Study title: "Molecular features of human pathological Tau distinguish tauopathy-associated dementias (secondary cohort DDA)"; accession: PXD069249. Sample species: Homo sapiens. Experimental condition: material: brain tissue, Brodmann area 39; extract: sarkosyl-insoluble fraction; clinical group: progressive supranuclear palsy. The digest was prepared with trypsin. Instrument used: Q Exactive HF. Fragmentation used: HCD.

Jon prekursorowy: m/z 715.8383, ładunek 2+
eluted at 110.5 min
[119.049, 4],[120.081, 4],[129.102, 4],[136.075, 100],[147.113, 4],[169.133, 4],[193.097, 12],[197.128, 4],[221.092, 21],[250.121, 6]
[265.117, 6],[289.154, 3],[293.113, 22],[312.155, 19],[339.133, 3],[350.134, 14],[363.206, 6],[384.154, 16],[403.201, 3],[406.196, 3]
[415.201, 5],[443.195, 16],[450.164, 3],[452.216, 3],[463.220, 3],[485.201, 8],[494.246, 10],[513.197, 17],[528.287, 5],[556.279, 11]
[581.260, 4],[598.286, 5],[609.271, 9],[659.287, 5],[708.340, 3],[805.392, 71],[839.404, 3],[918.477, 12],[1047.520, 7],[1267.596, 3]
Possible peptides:
1. YGYEIPVDMLCK - 0.99
Chemical formula: C65H99N13O19S2; Calculated monoisotopic mass: 1429.6622 Da; Precursor error: -0.1 ppm; Source protein: Proteasome subunit alpha type-6 (PSMA6, P60900); Precursor neutral mass: 1429.662 Da; Residues the ladder does not order: none
Fragment ions:
147.113,y1+
250.121,y2+
363.206,y3+
494.246,y4+
609.271,y5+
708.340,y6+
805.392,y7+
403.201,y7++
918.477,y8+
1047.520,y9+
1267.596,y11+
221.092,b2+
384.154,b3+
513.197,b4+
129.102,y1-H2O+
193.097,a2+
485.201,a4+
169.133,int PV-CO
197.128,int PV
265.117,int YE-CO
293.113,int YE
312.155,int PVD
350.134,int GYE
406.196,int YEI
443.195,int PVDM
463.220,int GYEI
556.279,int PVDML
659.287,int PVDMLC
136.075,Y immonium